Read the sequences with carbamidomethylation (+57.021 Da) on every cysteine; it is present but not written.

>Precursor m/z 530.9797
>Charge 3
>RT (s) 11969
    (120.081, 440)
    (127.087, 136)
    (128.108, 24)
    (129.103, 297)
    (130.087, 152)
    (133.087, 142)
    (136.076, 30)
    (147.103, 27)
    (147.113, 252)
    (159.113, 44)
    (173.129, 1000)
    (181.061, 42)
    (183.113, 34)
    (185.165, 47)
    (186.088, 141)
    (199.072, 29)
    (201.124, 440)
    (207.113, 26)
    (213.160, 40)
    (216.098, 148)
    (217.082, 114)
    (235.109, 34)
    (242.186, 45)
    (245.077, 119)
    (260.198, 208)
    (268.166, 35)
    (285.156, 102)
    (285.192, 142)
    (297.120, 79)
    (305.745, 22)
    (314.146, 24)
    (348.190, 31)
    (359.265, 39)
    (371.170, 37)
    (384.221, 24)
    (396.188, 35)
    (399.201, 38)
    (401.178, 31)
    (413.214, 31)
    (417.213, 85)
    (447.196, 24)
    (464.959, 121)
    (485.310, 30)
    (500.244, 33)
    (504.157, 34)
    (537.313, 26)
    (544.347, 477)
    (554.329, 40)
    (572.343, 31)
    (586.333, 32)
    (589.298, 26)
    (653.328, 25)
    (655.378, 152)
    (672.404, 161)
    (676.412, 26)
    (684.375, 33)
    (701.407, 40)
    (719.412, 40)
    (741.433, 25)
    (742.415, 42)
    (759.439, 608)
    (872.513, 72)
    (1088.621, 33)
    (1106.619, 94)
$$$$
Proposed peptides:
* (+43.01)-TVLKSFLSQGQVLK, 0.80
* TVLK(+43.01)SFLSQGQVLK, 0.15
From protein: ATP synthase peripheral stalk subunit OSCP, mitochondrial (ATP5PO, P48047) | Protein positions: 159-172 | Species: Homo sapiens | Neutral mass: 1589.917 Da
Peak labels, taking the likeliest candidate: {"147.113": "y1 +K", "260.198": "y2 +L", "359.265": "y3 +V", "544.347": "y5 +GQ", "672.404": "y6 +Q", "759.439": "y7 +S", "872.513": "y8 +L", "1106.619": "y10 +SF", "485.310": "b4", "572.343": "b5 +S", "719.412": "b6 +F", "129.103": "y1-18", "130.087": "y1-17", "242.186": "y2-18", "655.378": "y6-17", "741.433": "y7-18", "742.415": "y7-17", "1088.621": "y10-18", "554.329": "b5-18", "701.407": "b6-18", "173.129": "int. LS-28", "183.113": "int. LS-18", "185.165": "int. VL-28", "186.088": "int. QG", "201.124": "int. LS", "207.113": "int. SF-28", "213.160": "int. VL", "216.098": "int. SQ", "235.109": "int. SF", "285.156": "int. GQV", "314.146": "int. QGQ", "348.190": "int. SFL", "401.178": "int. SQGQ", "413.214": "int. QGQV", "120.081": "F immonium"}

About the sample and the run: Species sampled: Homo sapiens. Sample conditions: strain: HEK293T; material: cells; method: Q Exactive, data-dependent MS/MS. Peptides were produced with trypsin as the protease. How were the ions fragmented? By HCD.